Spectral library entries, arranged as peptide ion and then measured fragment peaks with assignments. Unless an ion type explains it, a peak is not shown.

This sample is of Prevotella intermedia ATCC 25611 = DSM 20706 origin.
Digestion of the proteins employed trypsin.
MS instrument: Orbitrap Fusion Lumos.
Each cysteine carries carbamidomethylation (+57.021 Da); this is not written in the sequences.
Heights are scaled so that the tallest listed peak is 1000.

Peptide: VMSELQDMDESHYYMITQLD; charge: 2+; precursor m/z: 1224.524
m/z 134.044, Int. 401 "y1"
m/z 203.121, Int. 1000 "a2"
m/z 247.129, Int. 224 "y2"
m/z 300.138, Int. 283 "b3-18"
m/z 318.149, Int. 295 "b3"
m/z 325.187, Int. 341 "ITQ-18 internal"
m/z 330.112, Int. 213 "MSE-18 internal"
m/z 330.166, Int. 557 "SEL internal"
m/z 343.198, Int. 533 "ITQ internal"
m/z 348.123, Int. 334 "MSE internal"
m/z 357.177, Int. 850 "y3-18"
m/z 429.181, Int. 460 "b4-18"
m/z 447.192, Int. 432 "b4"
m/z 459.209, Int. 251 "y4-17"
m/z 461.207, Int. 442 "MSEL internal"
m/z 532.280, Int. 275 "a5"
m/z 560.274, Int. 269 "b5"
m/z 803.359, Int. 258 "b7"
m/z 1374.569, Int. 218 "a12"
m/z 1384.549, Int. 271 "b12-18"
m/z 1402.563, Int. 370 "b12"
m/z 1565.622, Int. 500 "b13"
m/z 1728.679, Int. 495 "b14"
m/z 1859.723, Int. 416 "b15"
m/z 1972.802, Int. 203 "b16"
Est. probability: 99%

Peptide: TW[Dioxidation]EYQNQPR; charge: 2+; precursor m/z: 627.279
m/z 136.075, Int. 195 "Y immonium"
m/z 175.119, Int. 106 "y1"
m/z 255.145, Int. 80 "y2-17"
m/z 272.171, Int. 579 "y2"
m/z 292.129, Int. 181 "a2"
m/z 320.124, Int. 409 "b2"
m/z 348.119, Int. 84 "W[Dioxidation]E internal"
m/z 400.230, Int. 113 "y3"
m/z 449.166, Int. 233 "b3"
m/z 514.273, Int. 313 "y4"
m/z 625.305, Int. 108 "y5-17"
m/z 642.331, Int. 472 "y5"
m/z 788.367, Int. 79 "y6-17"
m/z 805.394, Int. 823 "y6"
m/z 916.427, Int. 92 "y7-18"
m/z 917.415, Int. 83 "y7-17"
m/z 934.436, Int. 1000 "y7"
m/z 1135.477, Int. 83 "y8-17"
m/z 1152.502, Int. 65 "y8"
Est. probability: 90%

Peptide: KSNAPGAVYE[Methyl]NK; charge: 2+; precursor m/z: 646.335
m/z 129.102, Int. 874 "y1-18"
m/z 130.086, Int. 182 "y1-17"
m/z 136.075, Int. 261 "Y immonium"
m/z 147.112, Int. 273 "y1"
m/z 226.118, Int. 213 "APG internal"
m/z 244.129, Int. 108 "y2-17"
m/z 261.155, Int. 289 "y2"
m/z 313.150, Int. 104 "b3-17"
m/z 373.220, Int. 84 "a4"
m/z 383.201, Int. 79 "b4-18"
m/z 384.188, Int. 162 "b4-17"
m/z 401.213, Int. 116 "b4"
m/z 567.276, Int. 190 "y4"
m/z 626.320, Int. 143 "b7"
m/z 631.306, Int. 105 "PGAVYE[Methyl] internal"
m/z 725.394, Int. 259 "b8"
m/z 794.406, Int. 142 "y7"
m/z 888.452, Int. 151 "b9"
m/z 891.455, Int. 1000 "y8"
m/z 1031.514, Int. 113 "b10"
m/z 1145.550, Int. 104 "b11"
m/z 1146.547, Int. 167 "y11-17"
m/z 1163.567, Int. 109 "y11"
Est. probability: 90%